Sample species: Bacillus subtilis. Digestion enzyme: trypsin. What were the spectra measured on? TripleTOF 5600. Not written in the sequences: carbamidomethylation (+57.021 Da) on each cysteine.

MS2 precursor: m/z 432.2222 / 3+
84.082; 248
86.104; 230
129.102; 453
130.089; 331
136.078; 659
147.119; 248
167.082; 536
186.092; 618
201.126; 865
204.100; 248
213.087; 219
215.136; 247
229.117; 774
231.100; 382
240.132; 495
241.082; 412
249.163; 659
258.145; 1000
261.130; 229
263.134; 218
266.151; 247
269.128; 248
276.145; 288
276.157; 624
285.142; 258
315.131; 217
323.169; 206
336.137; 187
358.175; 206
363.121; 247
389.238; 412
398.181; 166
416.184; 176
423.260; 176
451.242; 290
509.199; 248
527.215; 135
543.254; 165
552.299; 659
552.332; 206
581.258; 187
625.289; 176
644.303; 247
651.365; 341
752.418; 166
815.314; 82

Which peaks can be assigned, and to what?
84.082: imm K-17
129.102: y1-18
136.078: imm Y
201.126: a2
229.117: b2
258.145: y2-18
276.157: y2
315.131: int(EGQ)
389.238: y3
552.299: y4
651.365: y5
752.418: y6

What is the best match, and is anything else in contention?
VEEGQTVYIEK (prob. 99%)

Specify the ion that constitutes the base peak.
The annotation at m/z 258.145 is y2-18, which stands for the last 2 residues (EK), charge 1+ after loss of water.